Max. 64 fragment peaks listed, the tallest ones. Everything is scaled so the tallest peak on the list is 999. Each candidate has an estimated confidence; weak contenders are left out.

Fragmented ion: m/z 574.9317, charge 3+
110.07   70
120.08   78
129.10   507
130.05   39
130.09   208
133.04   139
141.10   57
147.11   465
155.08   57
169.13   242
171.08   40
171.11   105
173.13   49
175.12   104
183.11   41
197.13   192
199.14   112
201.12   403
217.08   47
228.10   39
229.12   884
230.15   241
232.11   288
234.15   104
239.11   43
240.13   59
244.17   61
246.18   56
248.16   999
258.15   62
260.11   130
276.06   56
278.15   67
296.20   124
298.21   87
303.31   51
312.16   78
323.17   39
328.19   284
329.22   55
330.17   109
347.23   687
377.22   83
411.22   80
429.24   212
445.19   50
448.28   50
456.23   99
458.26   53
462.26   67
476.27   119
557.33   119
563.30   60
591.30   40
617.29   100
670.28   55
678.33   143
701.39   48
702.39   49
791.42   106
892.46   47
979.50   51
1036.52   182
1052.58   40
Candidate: C[Carbamidomethyl]VPVVC[Carbamidomethyl]DSSQESEVK
Chance of being right: 90%
Runners-up: none close
Chemical formula: C69H115N19O28S2 | Calculated monoisotopic mass: 1721.7600 Da | Protein: Dehydrogenase/reductase SDR family member 1 (Dhrs1, Q99L04) | Residues: 58-72 | Organism: Mus musculus | Observed mass: 1721.773 Da | Order not fixed by the main ion series: C1-V2, P3-V4, V5-Q10, S12-E13
Matched peaks:
129.10	y(1)-H2O
130.09	y(1)-NH3
133.04	a(1)
147.11	y(1)
232.11	a(2)
246.18	y(2)
260.11	b(2)
456.23	b(4)
462.26	y(4)
591.30	y(5)
Probable second peptide in the scan: IGSTIDDTISK (2+), giving b(2) 171.11, y(2) 234.15, b(3) 258.15, y(3) 347.23, y(4) 448.28, y(5) 563.30, y(6) 678.33, y(7) 791.42, y(8) 892.46, y(9) 979.50, y(10) 1036.52

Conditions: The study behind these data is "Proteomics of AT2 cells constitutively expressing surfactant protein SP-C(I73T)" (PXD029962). The sample was taken from Mus musculus. Sample conditions: strain: C57BL/6J; material: isolated lung alveolar type 2 cells; genotype: wild type (WT/CreERT). Enzymatic digestion was performed using trypsin. Instrument = Q Exactive HF; fragmentation = HCD.